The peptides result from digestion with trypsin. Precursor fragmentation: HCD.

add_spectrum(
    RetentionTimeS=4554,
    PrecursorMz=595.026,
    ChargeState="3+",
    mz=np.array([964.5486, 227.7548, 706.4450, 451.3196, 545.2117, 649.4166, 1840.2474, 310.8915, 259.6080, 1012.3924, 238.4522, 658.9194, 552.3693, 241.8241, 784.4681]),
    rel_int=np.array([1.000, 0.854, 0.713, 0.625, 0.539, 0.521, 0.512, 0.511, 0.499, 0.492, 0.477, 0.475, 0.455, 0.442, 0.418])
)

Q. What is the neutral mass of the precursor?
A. Multiplying (m/z − 1.00728) by 3 gives a neutral mass of 1782.056 Da.

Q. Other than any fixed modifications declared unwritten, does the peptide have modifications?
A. Yes, a TMTpro tag on the N-terminus and a TMTpro tag on K11.

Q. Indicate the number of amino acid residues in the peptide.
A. Length: 11 residues.

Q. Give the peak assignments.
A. 451.3196 y1, 552.3693 y2, 649.4166 y3, 706.4450 y4, 964.5486 b6

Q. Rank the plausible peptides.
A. [TMTpro]-FVQGLDIGPTK[TMTpro]
Confidence: 0.99

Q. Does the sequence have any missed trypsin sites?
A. It has none.